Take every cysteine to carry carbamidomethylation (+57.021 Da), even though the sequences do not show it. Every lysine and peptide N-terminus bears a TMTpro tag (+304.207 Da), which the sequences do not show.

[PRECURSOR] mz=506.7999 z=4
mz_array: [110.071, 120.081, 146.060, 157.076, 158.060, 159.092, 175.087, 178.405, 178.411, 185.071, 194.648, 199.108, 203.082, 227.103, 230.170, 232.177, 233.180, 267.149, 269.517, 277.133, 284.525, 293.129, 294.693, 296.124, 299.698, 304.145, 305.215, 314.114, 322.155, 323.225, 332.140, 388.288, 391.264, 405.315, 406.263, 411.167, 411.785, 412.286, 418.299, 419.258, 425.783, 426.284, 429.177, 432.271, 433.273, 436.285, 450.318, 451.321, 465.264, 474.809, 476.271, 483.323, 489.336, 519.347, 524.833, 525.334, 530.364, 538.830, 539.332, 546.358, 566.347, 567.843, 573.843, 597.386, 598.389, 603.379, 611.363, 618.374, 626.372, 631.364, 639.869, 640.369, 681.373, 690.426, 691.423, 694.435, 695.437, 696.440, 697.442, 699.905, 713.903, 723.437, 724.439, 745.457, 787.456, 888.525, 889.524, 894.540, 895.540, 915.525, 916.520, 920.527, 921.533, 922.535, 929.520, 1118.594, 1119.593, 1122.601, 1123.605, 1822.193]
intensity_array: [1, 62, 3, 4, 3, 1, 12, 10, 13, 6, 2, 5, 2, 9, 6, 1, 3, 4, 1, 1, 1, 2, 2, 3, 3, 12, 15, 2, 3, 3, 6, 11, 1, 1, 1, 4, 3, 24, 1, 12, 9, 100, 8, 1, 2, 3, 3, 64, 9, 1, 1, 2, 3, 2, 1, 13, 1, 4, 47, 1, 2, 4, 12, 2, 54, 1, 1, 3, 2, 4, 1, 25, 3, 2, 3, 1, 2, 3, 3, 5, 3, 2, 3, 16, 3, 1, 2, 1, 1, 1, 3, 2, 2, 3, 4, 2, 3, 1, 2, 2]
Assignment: NKPEW(+15.99)FFK
Posterior probability: 0.90
Elemental formula: C79[13C]21H149N15[15N]6O22
Precursor error: -0.4 ppm
Explained intensity: 60%
Species: Homo sapiens
Residues the ladder does not order: none
Ions assigned: 120.081 [imm. F], 159.092 [imm. W], 199.108 [internal PE-CO], 227.103 [internal PE], 299.698 [y2++], 305.215 [whole tag], 391.264 [a1], 411.167 [internal PEW(+15.99)-H2O], 419.258 [b1], 426.284 [b2++], 429.177 [internal PEW(+15.99)], 451.321 [y1], 474.809 [b3++], 530.364 [internal KP], 539.332 [b4++], 598.389 [y2], 631.364 [b5-H2O++], 640.369 [b5++], 713.903 [b6++], 745.457 [y3], 929.520 [y4-H2O]

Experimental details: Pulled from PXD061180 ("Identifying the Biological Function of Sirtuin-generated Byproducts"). Species sampled: Homo sapiens. Peptides were produced with trypsin as the protease. Which instrument and fragmentation? Orbitrap Fusion Lumos and HCD.